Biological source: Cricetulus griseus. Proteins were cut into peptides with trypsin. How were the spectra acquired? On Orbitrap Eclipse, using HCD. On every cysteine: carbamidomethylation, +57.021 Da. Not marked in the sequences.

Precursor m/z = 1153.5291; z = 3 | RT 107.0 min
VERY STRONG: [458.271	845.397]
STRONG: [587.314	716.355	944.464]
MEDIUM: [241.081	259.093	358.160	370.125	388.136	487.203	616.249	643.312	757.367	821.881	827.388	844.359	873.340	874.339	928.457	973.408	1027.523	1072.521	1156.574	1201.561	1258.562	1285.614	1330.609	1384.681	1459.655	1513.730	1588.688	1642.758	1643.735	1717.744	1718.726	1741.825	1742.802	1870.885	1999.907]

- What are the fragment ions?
  241.08 is EE-H2O internal; 259.09 is EE internal; 358.16 is EVE internal; 370.13 is EEE-H2O internal; 388.14 is EEE internal; 458.27 is y4; 487.20 is EVEE internal; 587.31 is y5; 643.31 is b11^2+; 716.36 is y6; 757.37 is b13^2+; 821.88 is b14^2+; 827.39 is y7-H2O; 845.40 is y7; 928.46 is b8; 944.46 is y8; 1027.52 is b9; 1072.52 is y9; 1156.57 is b10; 1201.56 is y10; 1285.61 is b11; 1330.61 is y11; 1384.68 is b12; 1459.66 is y12; 1513.73 is b13; 1588.69 is y13; 1642.76 is b14; 1717.74 is y14; 1741.83 is b15; 1870.89 is b16; 1999.91 is b17

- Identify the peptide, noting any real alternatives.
  #1 IKAEVEEEVEEVEEVEEEEEQVEEEPSVR (0.99)